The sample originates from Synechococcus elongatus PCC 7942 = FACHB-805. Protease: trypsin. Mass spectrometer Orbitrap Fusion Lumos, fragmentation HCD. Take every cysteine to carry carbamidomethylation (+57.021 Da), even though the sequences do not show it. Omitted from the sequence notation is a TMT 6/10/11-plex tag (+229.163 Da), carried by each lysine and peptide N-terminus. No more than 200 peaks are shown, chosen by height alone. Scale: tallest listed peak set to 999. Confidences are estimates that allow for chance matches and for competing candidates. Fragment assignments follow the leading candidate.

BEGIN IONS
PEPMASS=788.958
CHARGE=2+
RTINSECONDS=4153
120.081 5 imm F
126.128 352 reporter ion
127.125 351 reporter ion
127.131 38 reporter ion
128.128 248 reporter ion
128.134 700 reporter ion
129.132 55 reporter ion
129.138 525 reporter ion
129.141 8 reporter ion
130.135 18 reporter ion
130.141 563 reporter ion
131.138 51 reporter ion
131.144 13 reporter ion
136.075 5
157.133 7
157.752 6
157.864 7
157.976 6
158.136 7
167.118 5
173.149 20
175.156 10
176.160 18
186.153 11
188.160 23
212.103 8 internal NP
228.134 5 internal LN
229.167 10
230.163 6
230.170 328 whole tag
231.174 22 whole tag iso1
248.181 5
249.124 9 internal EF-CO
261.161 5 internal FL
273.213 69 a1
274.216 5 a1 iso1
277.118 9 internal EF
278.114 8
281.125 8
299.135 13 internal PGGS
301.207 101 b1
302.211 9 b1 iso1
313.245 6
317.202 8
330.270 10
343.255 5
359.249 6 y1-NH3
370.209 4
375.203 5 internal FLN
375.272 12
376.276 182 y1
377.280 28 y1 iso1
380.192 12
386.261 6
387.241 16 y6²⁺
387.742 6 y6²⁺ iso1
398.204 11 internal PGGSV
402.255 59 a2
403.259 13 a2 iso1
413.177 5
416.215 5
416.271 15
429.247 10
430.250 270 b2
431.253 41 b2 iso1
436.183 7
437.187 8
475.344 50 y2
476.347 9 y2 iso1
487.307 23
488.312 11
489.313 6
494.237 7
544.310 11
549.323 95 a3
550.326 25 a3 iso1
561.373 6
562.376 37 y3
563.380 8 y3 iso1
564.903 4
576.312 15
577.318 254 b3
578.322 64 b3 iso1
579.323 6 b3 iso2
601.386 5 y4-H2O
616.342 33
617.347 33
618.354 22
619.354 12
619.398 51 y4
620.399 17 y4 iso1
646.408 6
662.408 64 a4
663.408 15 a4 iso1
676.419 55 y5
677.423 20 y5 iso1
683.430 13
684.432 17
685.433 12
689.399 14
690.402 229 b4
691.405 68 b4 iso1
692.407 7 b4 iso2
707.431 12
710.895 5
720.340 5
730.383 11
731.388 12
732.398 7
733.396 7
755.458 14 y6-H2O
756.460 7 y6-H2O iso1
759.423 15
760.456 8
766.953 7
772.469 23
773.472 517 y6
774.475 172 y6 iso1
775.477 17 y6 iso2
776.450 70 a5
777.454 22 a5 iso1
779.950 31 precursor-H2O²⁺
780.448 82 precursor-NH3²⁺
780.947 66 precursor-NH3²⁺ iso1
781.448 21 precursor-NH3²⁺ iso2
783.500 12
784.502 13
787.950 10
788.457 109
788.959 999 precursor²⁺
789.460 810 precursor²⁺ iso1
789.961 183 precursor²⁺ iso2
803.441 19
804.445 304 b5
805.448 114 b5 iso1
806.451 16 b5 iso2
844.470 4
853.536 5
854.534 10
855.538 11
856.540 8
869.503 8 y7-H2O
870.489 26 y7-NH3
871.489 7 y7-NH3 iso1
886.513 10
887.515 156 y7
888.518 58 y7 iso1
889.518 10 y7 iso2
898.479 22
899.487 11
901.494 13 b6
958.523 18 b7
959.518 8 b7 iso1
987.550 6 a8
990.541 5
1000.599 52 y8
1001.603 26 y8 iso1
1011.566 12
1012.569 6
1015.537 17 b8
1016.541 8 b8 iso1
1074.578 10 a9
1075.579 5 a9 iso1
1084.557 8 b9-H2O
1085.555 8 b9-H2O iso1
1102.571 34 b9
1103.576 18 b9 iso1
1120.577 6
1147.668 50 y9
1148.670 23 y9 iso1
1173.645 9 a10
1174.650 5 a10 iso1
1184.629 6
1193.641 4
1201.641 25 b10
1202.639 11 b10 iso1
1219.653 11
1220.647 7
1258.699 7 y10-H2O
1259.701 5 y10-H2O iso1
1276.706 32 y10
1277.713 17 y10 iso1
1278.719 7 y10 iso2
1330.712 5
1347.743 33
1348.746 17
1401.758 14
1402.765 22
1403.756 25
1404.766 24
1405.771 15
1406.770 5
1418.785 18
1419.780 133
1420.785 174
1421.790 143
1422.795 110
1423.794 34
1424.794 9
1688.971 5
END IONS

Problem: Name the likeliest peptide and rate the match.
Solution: AEFLNPGGSVK
Est. probability: 99%

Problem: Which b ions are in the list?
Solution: b1, b2, b3, b4, b5, b6, b7, b8, b9 and b10.

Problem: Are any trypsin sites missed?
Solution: No missed cleavages.

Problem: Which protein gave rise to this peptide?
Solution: cysteine synthase (Synpcc7942_0171, Q31RW6), residues 78 to 88.

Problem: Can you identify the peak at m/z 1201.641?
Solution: m/z 1201.641 is identified as b10, representing the first 10 residues (AEFLNPGGSV), charge 1+.